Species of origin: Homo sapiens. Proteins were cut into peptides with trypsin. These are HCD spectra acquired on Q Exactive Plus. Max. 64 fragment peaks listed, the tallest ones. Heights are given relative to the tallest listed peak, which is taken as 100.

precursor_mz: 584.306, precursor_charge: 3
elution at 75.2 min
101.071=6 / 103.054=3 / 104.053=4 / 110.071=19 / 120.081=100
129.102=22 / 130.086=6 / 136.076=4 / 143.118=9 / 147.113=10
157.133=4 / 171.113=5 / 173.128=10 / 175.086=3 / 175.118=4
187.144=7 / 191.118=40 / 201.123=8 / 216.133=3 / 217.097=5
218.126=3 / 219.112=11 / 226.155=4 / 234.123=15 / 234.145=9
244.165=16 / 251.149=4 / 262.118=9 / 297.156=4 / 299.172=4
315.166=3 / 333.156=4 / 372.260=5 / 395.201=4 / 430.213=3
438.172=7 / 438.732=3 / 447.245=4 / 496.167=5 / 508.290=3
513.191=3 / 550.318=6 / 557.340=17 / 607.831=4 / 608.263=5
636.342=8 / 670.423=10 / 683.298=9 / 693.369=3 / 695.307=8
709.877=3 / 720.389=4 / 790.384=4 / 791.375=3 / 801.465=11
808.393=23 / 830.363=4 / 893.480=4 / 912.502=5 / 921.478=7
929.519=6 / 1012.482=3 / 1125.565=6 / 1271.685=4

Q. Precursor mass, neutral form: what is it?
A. The m/z less the proton mass (1.00728), all multiplied by 3, is 1749.896 Da.

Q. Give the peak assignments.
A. 147.113 y1, 244.165 y2, 372.260 y3, 557.340 y5, 670.423 y6, 801.465 y7, 929.519 y8, 550.318 y10²⁺, 607.831 y11²⁺, 1271.685 y12, 636.342 y12²⁺, 709.877 y13²⁺, 219.112 b2, 333.156 b3, 129.102 y1-H2O, 130.086 y1-NH3, 226.155 y2-H2O, 912.502 y8-NH3, 191.118 a2, 143.118 internal GL-CO, 171.113 internal GL, 234.123 internal FN-CO, 262.118 internal FN, 299.172 internal GLQ, 430.213 internal GLQM, 101.071 imm. Q, 104.053 imm. M, 120.081 imm. F

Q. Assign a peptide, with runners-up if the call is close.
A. AFNFGN[+0.9840]GLQMLGQKPK (confidence 99%)

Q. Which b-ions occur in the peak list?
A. b2 and b3.

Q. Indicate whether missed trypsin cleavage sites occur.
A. Zero.